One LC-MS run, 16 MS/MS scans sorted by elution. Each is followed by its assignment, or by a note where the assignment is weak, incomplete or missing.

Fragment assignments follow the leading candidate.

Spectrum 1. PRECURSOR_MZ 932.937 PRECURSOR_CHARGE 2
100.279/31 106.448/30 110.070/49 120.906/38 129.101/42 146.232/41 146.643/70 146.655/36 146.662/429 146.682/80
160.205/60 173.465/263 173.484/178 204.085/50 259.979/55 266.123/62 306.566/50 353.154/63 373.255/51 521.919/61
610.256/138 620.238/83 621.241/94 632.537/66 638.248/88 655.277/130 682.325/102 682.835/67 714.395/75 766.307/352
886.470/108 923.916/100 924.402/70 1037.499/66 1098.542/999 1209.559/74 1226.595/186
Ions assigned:
1098.542 → y11
766.307 → b6
1226.595 → y12
610.256 → a5
886.470 → y9
682.325 → y13 2+
923.916 → precursor-NH3 2+
621.241 → b5-H2O isotope
638.248 → b5
620.238 → b5-H2O
714.395 → y7
1209.559 → y12-NH3
353.154 → int. SHQ
266.123 → int. HQ
110.070 → immonium H
Best candidate: SYYSHQPDATGLNASPR isolated at M+1
Confidence: 90%

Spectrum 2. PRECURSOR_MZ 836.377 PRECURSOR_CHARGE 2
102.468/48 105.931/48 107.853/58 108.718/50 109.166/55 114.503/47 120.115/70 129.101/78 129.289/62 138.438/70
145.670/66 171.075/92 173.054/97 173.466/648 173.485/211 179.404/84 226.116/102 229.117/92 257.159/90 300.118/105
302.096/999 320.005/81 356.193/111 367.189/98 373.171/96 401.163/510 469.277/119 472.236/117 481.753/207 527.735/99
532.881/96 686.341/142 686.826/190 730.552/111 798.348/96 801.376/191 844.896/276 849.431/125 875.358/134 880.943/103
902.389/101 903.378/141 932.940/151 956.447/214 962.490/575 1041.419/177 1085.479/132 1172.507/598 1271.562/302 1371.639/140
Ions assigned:
302.096 → b3
1172.507 → y10
401.163 → b4
1085.479 → y9
173.054 → b2
373.171 → a4
229.117 → y2-H2O
Best candidate: DGEVVSESTQHQQDI
Confidence: 90%

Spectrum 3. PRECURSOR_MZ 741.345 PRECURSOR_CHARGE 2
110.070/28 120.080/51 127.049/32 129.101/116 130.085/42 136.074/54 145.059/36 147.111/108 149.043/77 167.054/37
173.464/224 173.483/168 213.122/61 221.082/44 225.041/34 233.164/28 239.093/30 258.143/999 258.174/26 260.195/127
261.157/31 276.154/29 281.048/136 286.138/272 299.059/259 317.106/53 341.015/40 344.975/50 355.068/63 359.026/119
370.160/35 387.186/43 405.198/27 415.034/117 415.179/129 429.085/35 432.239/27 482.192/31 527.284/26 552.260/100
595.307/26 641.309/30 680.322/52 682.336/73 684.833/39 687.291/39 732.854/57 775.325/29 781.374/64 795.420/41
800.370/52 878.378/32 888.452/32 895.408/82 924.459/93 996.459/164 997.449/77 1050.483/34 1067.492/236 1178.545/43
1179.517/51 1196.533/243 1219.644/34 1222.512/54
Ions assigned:
258.143 → a2
286.138 → b2
1196.533 → y10
1067.492 → y9
996.459 → y8
415.179 → b3
129.101 → y1-H2O
147.111 → y1
552.260 → y4
895.408 → y7
781.374 → y6
680.322 → y5
120.080 → immonium F
1179.517 → y10-NH3
387.186 → a3
130.085 → y1-NH3
145.059 → a1
878.378 → y7-NH3
276.154 → y2
405.198 → y3
Best candidate: (+57.02)-DLEATNTQFEEK
Confidence: 70%
Lower-ranked matches: another sequence or form, probability 30%

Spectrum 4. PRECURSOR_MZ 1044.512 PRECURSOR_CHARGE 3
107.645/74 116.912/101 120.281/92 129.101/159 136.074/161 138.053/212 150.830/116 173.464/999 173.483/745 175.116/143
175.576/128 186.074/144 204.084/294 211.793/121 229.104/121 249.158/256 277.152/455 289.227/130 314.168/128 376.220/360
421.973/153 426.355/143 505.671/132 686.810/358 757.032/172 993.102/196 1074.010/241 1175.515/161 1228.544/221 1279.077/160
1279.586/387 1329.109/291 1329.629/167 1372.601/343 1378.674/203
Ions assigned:
277.152 → b2
1279.586 → y24 2+ isotope
376.220 → b3
686.810 → y13 2+
1372.601 → y13
249.158 → a2
1074.010 → y20 2+
1228.544 → y23 2+
1378.674 → b26 2+
136.074 → immonium Y
1279.077 → y24 2+
175.116 → y1
Best candidate: YIVVVTDGHPVTGYKEPC(+57.02)GGIQEAANEAR isolated at M+1
Confidence: 90%

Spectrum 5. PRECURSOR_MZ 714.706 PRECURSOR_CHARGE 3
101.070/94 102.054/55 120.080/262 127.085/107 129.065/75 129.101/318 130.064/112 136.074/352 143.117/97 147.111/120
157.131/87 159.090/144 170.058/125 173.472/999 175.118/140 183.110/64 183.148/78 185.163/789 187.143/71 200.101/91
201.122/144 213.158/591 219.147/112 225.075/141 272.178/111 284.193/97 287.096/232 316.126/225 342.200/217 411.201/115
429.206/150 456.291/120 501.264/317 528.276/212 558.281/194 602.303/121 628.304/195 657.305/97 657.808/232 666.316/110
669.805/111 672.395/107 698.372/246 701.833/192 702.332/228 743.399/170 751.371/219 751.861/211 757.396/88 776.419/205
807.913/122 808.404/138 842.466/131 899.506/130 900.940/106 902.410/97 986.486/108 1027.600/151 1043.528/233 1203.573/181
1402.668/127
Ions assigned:
185.163 → a2
213.158 → b2
129.101 → y1-H2O
1043.528 → y11
657.808 → y13-NH3 2+
702.332 → y14 2+ isotope
751.371 → y15 2+
342.200 → b3
528.276 → b4
558.281 → y5
701.833 → y14 2+
1203.573 → y12
743.399 → y7
159.090 → immonium W
842.466 → y8
1402.668 → y14
807.913 → y16 2+
147.111 → y1
666.316 → y13 2+
900.940 → y17 2+
657.305 → y13-H2O 2+
284.193 → int. IVA
101.070 → immonium Q
102.054 → immonium E
Best candidate: LVEWIVAQC(+57.02)GSGVGKPE(+57.02)AGK
Confidence: 35%
Lower-ranked matches: LVEWIVAQC(+57.02)GSGVGK(+57.02)PEAGK, probability 35%; another sequence or form, probability 30%
Localization is not certain.

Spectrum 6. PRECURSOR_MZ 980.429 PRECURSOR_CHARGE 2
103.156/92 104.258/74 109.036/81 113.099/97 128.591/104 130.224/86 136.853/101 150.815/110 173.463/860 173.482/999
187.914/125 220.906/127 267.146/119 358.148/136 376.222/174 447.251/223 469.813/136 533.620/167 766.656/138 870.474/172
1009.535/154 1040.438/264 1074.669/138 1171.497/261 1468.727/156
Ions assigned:
1040.438 → y10
1171.497 → y11
447.251 → y5
376.222 → y4
Best candidate: LSEASNWMDEEGYAAGTK isolated at M+1
Confidence: 60%
Lower-ranked matches: another sequence or form, probability 40%

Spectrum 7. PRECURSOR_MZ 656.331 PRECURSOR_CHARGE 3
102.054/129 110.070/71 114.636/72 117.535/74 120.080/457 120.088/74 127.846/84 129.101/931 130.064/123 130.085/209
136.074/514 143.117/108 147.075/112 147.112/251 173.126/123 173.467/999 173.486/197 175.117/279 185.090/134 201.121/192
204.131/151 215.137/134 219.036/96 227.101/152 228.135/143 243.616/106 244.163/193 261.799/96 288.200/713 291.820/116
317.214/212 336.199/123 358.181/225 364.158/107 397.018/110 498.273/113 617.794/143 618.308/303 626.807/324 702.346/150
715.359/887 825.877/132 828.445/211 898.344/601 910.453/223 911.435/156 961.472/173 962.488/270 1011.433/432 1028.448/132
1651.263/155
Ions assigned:
129.101 → y1-H2O
715.359 → y7
898.344 → b8
1011.433 → b9
626.807 → b11 2+
618.308 → y6
147.112 → y1
358.181 → y7 2+
317.214 → y3
828.445 → y8
130.085 → y1-NH3
204.131 → y2
617.794 → b11-H2O 2+
825.877 → b15 2+
102.054 → immonium E
Best candidate: DN(-17.03)GDLREDLKLPEGDLGK
Confidence: 35%
Lower-ranked matches: another sequence or form, probability 65%

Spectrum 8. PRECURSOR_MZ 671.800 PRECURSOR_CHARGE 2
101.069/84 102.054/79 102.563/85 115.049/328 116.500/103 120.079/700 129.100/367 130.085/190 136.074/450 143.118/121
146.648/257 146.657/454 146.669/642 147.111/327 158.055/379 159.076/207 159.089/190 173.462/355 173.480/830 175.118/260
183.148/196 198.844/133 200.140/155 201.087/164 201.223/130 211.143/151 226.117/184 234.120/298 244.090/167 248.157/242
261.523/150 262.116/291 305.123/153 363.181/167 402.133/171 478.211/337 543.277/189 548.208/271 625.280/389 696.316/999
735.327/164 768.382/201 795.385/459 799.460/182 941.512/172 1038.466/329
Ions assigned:
696.316 → y6
120.079 → immonium F
795.385 → y7
625.280 → y5
158.055 → b1
129.100 → y1-H2O
478.211 → y4
1038.466 → y9
147.111 → y1
548.208 → b4
248.157 → y2
130.085 → y1-NH3
402.133 → b3-NH3
363.181 → y3
305.123 → b2
102.054 → immonium E
Best candidate: (+43.01)-NFNEVAFDDTK
Confidence: 90%

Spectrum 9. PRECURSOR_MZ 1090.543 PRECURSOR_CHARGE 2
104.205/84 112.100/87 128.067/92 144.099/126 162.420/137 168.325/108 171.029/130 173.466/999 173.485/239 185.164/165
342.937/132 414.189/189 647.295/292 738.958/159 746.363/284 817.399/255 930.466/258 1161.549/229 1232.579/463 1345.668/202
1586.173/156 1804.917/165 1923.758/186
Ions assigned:
1232.579 → y12
647.295 → y6
746.363 → y7
817.399 → y8
1161.549 → y11
1345.668 → y13
185.164 → a2
Best candidate: IVYGGGASEIAC(+57.02)ALAVNEAADK isolated at M+1
Confidence: 90%

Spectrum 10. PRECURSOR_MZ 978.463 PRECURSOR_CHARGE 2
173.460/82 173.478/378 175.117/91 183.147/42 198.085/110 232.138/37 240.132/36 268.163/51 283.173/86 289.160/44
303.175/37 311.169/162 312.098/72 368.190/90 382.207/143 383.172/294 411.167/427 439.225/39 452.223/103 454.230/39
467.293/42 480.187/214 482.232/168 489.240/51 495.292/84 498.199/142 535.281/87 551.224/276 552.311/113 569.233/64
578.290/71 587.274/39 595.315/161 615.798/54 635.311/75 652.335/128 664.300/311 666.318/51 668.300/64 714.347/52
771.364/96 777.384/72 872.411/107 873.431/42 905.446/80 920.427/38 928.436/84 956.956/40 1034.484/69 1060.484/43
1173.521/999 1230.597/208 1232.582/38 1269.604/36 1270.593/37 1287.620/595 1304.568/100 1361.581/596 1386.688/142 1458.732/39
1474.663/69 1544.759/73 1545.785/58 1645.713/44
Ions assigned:
1173.521 → y12
1361.581 → y14
482.232 → b5
311.169 → b3
595.315 → b6
382.207 → int. PLGN
652.335 → b7
552.311 → int. PLGNIG
198.085 → b2
872.411 → y9
1304.568 → y13
771.364 → y8
175.117 → y1
368.190 → b4
283.173 → a3
495.292 → int. PLGNI
928.436 → y19 2+
635.311 → b7-NH3
578.290 → b6-NH3
1474.663 → y15
714.347 → y7
268.163 → int. PLG
489.240 → y5
1645.713 → y17
1060.484 → y11
232.138 → y2
303.175 → y3
Best candidate: (+43.01)-GPLGNIGMP(+15.99)GMTGPQGEAGR
Confidence: 85%
Lower-ranked matches: (+43.01)-GPLGNIGMPGM(+15.99)TGPQGEAGR, probability 5%
Localization is not certain.

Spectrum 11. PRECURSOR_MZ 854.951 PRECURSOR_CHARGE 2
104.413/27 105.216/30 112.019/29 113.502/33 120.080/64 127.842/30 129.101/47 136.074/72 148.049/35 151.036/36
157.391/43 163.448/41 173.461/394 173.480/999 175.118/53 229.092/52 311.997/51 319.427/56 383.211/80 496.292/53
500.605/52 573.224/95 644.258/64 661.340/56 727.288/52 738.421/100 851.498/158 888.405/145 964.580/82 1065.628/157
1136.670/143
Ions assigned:
851.498 → y7
1065.628 → y9
1136.670 → y10
738.421 → y6
573.224 → b6
964.580 → y8
383.211 → y3
644.258 → b7
496.292 → y4
175.118 → y1
229.092 → b3
727.288 → b8-H2O
Best candidate: (+43.01)-GAGTNEATIIEIIAHR
Confidence: 85%
Lower-ranked matches: another sequence or form, probability 15%

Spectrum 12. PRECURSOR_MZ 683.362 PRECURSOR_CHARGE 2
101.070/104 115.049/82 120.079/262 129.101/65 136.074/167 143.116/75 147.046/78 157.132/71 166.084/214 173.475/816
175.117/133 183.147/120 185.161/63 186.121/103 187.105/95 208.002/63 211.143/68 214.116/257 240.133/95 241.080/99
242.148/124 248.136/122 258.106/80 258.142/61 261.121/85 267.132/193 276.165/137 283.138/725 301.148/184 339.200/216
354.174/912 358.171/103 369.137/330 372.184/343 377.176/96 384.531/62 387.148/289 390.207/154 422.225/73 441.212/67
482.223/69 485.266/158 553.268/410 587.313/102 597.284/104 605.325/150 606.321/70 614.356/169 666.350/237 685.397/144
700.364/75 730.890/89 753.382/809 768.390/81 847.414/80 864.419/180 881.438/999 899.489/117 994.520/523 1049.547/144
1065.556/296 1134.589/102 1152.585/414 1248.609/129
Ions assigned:
881.438 → y7
354.174 → b4-H2O
753.382 → y6
283.138 → b3-H2O
994.520 → y8
1152.585 → y10
553.268 → y4
372.184 → b4
1065.556 → y9
214.116 → b2
666.350 → y5
301.148 → b3
864.419 → y7-NH3
136.074 → immonium Y
485.266 → b5
390.207 → y3
276.165 → y2
175.117 → y1
242.148 → int. LQ
101.070 → immonium Q
186.121 → a2
1134.589 → y10-H2O
187.105 → int. VS
240.133 → int. VSA-H2O
115.049 → b1
258.142 → int. VSA
Best candidate: (+43.01)-AVSALQSLYNTR
Confidence: 90%

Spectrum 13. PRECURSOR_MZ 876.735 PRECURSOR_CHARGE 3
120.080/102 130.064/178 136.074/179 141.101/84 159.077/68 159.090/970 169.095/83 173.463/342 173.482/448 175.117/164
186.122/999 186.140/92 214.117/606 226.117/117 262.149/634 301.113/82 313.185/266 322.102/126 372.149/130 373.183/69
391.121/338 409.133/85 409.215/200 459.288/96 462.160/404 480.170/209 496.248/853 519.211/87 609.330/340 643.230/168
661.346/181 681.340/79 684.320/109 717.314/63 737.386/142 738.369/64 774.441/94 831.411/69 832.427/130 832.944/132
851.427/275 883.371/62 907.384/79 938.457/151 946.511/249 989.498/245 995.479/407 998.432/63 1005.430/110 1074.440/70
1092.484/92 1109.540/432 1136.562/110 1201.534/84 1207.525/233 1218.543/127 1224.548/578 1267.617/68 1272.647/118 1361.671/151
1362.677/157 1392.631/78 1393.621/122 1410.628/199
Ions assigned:
186.122 → a2
159.090 → immonium W
496.248 → y4
262.149 → y2
214.117 → b2
1224.548 → y11
995.479 → y9
609.330 → y5
851.427 → y7
313.185 → b3
1207.525 → y11-NH3
409.215 → y3
1410.628 → y12
175.117 → y1
938.457 → y8
737.386 → y6
372.149 → int. N(+0.98)GQA
1218.543 → b11
684.320 → b7
120.080 → immonium F
1092.484 → y10-NH3
301.113 → int. N(+0.98)GQ
1392.631 → y12-H2O
Best candidate: NVVN(+0.98)GQAFSNWWDNGSNQISFSR
Confidence: 95%

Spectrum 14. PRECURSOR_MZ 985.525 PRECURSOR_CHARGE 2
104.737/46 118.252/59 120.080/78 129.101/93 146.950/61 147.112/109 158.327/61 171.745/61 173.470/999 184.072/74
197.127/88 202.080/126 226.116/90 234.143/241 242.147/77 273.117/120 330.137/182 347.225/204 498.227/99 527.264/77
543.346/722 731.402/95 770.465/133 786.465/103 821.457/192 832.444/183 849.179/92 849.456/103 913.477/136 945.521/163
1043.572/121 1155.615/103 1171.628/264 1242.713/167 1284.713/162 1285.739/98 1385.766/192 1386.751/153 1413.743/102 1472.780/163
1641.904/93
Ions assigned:
543.346 → y5
1171.628 → y10
234.143 → y2
347.225 → y3
1385.766 → y12
330.137 → b4
1472.780 → y13
1284.713 → y11
913.477 → y18 2+
770.465 → y7
202.080 → b2
1043.572 → y9
273.117 → b3
147.112 → y1
849.456 → y16 2+
498.227 → b6
129.101 → y1-H2O
226.116 → int. AGP
197.127 → int. PV
242.147 → int. LQ
184.072 → b2-H2O
Best candidate: (+43.01)-TGAGPASTLQC(+57.02)LNLPVLSK
Confidence: 80%
Lower-ranked matches: another sequence or form, probability 20%

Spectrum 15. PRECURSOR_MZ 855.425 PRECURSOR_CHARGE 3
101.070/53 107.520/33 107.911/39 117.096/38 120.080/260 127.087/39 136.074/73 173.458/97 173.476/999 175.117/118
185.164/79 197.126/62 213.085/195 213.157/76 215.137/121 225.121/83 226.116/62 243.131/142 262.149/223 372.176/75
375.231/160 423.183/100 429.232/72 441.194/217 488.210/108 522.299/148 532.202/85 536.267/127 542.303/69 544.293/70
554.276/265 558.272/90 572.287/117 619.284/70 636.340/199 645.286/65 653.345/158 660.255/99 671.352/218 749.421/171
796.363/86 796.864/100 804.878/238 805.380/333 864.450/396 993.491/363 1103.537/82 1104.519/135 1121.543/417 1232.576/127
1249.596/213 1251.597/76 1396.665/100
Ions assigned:
1121.543 → y9
864.450 → y7
993.491 → y8
805.380 → y13 2+ isotope
554.276 → b5-H2O
120.080 → immonium F
804.878 → y13 2+
262.149 → y2
671.352 → b6
441.194 → b4-H2O
1249.596 → y10
636.340 → y5
213.085 → int. DP
749.421 → y6
375.231 → y3
653.345 → b6-H2O
522.299 → y4
243.131 → b2
1104.519 → y9-NH3
1232.576 → y10-NH3
215.137 → a2
175.117 → y1
572.287 → b5
488.210 → int. PDFQ
1396.665 → y11
796.864 → y13-NH3 2+ isotope
796.363 → y13-NH3 2+
225.121 → b2-H2O
1103.537 → y9-H2O
185.164 → int. LV-CO
213.157 → int. LV
372.176 → b3
429.232 → int. ESLV
544.293 → a5
101.070 → immonium Q
Best candidate: EIESLVIGDPDFQQEDLNFLSR
Confidence: 75%
Lower-ranked matches: another sequence or form, probability 25%

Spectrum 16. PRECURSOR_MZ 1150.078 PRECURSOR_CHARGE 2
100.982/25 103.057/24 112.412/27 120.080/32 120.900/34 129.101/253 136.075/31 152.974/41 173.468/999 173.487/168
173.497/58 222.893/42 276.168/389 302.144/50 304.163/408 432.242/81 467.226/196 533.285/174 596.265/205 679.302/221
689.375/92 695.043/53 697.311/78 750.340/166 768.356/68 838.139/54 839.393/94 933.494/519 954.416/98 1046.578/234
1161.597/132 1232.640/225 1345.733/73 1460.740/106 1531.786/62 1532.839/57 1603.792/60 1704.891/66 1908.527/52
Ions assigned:
933.494 → y9
304.163 → b2
276.168 → a2
129.101 → a1
1046.578 → y10
1232.640 → y12
679.302 → b5-H2O
596.265 → b4
467.226 → b3
533.285 → y5
750.340 → b6-H2O
1161.597 → y11
1460.740 → y14
954.416 → b8
839.393 → b7
689.375 → y7
432.242 → y4
697.311 → b5
1345.733 → y13
768.356 → b6
1531.786 → y15
302.144 → int. PFG
120.080 → immonium F
136.075 → immonium Y
Best candidate: (+57.02)-VFYETAADIADLPFGVTGLDK
Confidence: 75%
Lower-ranked matches: another sequence or form, probability 25%

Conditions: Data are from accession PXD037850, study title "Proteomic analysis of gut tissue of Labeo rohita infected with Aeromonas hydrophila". This one is from Labeo rohita. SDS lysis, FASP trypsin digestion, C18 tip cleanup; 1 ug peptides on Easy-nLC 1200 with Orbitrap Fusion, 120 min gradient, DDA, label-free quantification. Sample conditions: material: intestine tissue; treatment: vehicle (PBS injection); time: 48 hours post infection. Protein digestion was performed with trypsin. Instrument: Orbitrap Fusion (fragmentation by HCD).